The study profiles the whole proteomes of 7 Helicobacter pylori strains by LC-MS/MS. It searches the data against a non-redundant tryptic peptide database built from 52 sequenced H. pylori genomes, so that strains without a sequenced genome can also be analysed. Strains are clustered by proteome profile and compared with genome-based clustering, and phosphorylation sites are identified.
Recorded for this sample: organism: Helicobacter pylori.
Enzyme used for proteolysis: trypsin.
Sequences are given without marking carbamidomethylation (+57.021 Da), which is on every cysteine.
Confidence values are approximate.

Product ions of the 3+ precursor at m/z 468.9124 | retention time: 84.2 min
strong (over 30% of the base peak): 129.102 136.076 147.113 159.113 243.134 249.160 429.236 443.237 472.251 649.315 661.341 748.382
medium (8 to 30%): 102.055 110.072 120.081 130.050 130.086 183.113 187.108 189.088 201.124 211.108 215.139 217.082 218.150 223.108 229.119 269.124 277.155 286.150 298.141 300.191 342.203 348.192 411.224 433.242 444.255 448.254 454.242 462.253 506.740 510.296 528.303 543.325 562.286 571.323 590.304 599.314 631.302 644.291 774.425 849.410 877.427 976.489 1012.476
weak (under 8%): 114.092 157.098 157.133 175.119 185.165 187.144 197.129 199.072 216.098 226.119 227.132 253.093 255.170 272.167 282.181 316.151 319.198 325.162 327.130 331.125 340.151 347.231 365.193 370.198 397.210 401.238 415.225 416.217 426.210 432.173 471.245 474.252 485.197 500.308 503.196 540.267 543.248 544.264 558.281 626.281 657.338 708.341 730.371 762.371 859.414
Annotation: 102.055 E immonium, 129.102 y1-H2O, 130.086 y1-NH3, 147.113 y1, 159.113 a2, 187.108 b2, 201.124 y2-NH3, 218.150 y2, 282.181 b3-H2O, 298.141 internal EVS-H2O, 300.191 b3, 316.151 internal EVS, 319.198 y3, 325.162 y6^2, 331.125 internal SEN, 342.203 internal VIE, 401.238 a4, 411.224 b4-H2O, 415.225 y4-H2O, 416.217 y4-NH3, 429.236 b4, 432.173 internal SENT, 433.242 y4, 471.245 internal IEVE, 500.308 a5, 510.296 b5-H2O, 528.303 b5, 562.286 y5, 631.302 y6-H2O, 649.315 y6, 657.338 b6, 730.371 y7-H2O, 748.382 y7, 859.414 y8-H2O, 877.427 y8, 976.489 y9
Ranking:
1. SVIEVEVSENTAK 0.99
Chemical formula: C59H101N15O24; Calculated monoisotopic mass: 1403.7144 Da; Mass error: +0.7 ppm; Backbone bonds with an ion: 11 of 12; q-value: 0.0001; Protein match: Adenylate kinase (adk, P56104); Location: 113-125; Species: Helicobacter pylori; Order taken from the database: S1-V2
Probably co-isolated: ERVSVPSKDDTIYSYHDSIK (5+), giving 286.150 b2, 347.231 y3, 462.253 y4, 472.251 b4, 571.323 b5, 599.314 y5, 849.410 y7, 1012.476 y8